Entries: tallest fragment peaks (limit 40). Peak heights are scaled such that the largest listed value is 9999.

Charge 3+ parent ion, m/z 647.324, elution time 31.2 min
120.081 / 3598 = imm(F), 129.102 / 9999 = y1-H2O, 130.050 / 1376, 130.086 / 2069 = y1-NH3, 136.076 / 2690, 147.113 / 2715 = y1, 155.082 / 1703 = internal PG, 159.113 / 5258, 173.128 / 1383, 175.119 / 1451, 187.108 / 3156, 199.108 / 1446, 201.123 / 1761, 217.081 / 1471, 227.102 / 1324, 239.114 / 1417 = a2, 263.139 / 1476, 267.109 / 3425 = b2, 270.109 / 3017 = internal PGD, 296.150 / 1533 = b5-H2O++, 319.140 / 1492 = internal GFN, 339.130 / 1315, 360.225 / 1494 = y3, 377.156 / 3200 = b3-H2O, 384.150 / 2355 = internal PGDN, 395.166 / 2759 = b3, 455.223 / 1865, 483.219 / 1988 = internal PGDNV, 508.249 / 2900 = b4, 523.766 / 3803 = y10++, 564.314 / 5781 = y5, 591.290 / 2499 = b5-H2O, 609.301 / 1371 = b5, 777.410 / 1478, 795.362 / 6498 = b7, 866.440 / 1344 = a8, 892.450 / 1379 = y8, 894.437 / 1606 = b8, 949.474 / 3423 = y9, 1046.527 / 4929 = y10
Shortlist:
#1 HEQLTEGVPGDNVGFNVK (99%)
Modifications: none
Formula: C84H130N24O29
Share of listed intensity explained: 74%
Bond coverage: 11 of 17
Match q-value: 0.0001

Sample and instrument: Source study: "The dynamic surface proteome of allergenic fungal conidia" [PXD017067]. Digestion of the proteins employed trypsin. Which instrument? Q Exactive.